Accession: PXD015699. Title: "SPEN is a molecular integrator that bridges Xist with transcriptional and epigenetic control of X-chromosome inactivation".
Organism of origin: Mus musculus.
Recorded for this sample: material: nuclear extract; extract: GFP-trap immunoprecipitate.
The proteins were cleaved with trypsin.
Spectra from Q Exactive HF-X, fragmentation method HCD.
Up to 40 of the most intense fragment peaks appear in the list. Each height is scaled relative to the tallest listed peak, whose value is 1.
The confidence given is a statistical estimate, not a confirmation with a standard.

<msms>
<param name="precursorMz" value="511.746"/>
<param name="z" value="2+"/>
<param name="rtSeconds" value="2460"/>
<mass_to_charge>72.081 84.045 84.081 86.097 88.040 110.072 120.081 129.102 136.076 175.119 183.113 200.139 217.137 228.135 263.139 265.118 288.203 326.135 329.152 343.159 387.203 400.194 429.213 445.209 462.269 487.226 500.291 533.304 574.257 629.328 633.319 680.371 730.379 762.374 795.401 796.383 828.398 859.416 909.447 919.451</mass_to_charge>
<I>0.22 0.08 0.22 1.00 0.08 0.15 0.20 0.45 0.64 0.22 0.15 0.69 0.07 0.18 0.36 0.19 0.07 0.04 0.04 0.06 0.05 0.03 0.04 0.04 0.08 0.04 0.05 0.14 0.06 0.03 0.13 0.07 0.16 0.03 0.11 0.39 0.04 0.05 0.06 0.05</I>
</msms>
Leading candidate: YETELAMR[+10.0083]
Estimated confidence: 0.85
Other candidates: anything else (0.15)
PTMs: a heavy SILAC label on R8
Elemental formula: C37[13C]6H69N7[15N]4O15S
Theoretical neutral mass: 1021.4778 Da
Intensity explained: 34%
Taxon: Mus musculus
Measured neutral mass: 1021.477 Da
Annotation: {"imm. L/I": 86.10, "imm. Y": 136.08, "a2": 265.12, "y6": 730.38, "imm. E-H2O": 84.05, "y4": 500.29, "y7": 859.42, "y3": 387.20, "internal-ELAM": 445.21, "y5": 629.33}